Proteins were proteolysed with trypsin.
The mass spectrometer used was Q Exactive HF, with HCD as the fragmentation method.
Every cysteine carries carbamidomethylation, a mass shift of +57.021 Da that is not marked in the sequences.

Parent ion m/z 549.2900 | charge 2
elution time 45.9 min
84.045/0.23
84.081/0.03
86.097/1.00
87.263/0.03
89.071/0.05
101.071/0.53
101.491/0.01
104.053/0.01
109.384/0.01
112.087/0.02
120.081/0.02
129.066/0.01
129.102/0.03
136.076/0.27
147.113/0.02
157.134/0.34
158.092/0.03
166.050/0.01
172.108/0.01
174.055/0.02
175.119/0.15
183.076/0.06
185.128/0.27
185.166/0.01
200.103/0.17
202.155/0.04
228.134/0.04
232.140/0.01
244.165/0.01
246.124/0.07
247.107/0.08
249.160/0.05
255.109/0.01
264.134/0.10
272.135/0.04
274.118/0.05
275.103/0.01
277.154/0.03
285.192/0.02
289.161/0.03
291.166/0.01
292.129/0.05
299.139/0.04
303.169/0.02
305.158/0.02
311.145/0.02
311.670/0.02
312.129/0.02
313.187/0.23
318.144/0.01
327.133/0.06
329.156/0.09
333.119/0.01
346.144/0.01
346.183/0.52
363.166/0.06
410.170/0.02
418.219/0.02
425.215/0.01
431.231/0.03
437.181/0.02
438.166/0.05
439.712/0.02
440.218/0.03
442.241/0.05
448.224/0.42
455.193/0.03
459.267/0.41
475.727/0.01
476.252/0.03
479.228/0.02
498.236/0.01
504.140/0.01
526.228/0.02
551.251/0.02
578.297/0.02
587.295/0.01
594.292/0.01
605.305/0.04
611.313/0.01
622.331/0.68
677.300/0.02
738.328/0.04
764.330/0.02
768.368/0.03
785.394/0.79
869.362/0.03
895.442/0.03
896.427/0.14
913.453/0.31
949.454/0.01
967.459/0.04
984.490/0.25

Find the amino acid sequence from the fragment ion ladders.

The neutral mass of the precursor (m/z 549.2900, 2+) is 1096.565 Da.

y ions read from the C-terminal end; the starting point is water plus a proton (19.018):
y1 175.119: +156.101 = R
y2 289.161: +114.042 = N
y3 346.183: +57.022 = G
y4 459.267: +113.084 = L/I
y5 622.331: +163.064 = Y
y6 785.394: +163.063 = Y
y7 913.453: +128.059 = Q
y8 984.490: +71.037 = A
Gap from the last y ion to MH+: 113.08 = L/I

Take a proton (1.007) as the start and read the b series from the N-terminus:
b2 185.128: +184.121 = possibly A + L/I
b3 313.187: +128.059 = Q
b4 476.252: +163.065 = Y

Peptide match IAQYYIGNR; calc. mass 1096.567 Da. These steps cannot tell L from I.

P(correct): 0.99
Peaks accounted for: 175.119 (y1) | 289.161 (y2) | 346.183 (y3) | 459.267 (y4) | 622.331 (y5) | 311.670 (y5(2+)) | 785.394 (y6) | 913.453 (y7) | 984.490 (y8) | 185.128 (b2) | 313.187 (b3) | 476.252 (b4) | 158.092 (y1-NH3) | 272.135 (y2-NH3) | 329.156 (y3-NH3) | 442.241 (y4-NH3) | 605.305 (y5-NH3) | 768.368 (y6-NH3) | 896.427 (y7-NH3) | 967.459 (y8-NH3) | 157.134 (a2) | 285.192 (a3) | 172.108 (AQ-CO internal) | 200.103 (AQ internal) | 249.160 (YI-CO internal) | 264.134 (QY-CO internal) | 277.154 (YI internal) | 292.129 (QY internal) | 299.139 (YY-CO internal) | 327.133 (YY internal) | 363.166 (AQY internal) | 440.218 (YYI internal) | 455.193 (QYY internal) | 526.228 (AQYY internal) | 84.045 (imm. Q-NH3) | 86.097 (imm. L/I) | 101.071 (imm. Q) | 112.087 (imm. R-NH3) | 136.076 (imm. Y)
Apparently also in the isolation window: AGVMCVGMGSK/2 at m/z 548.75, with 129.066 (b2) | 147.113 (y1) | 228.134 (b3) | 291.166 (y3) | 479.228 (y5) | 578.297 (y6) | 738.328 (y7) | 869.362 (y8)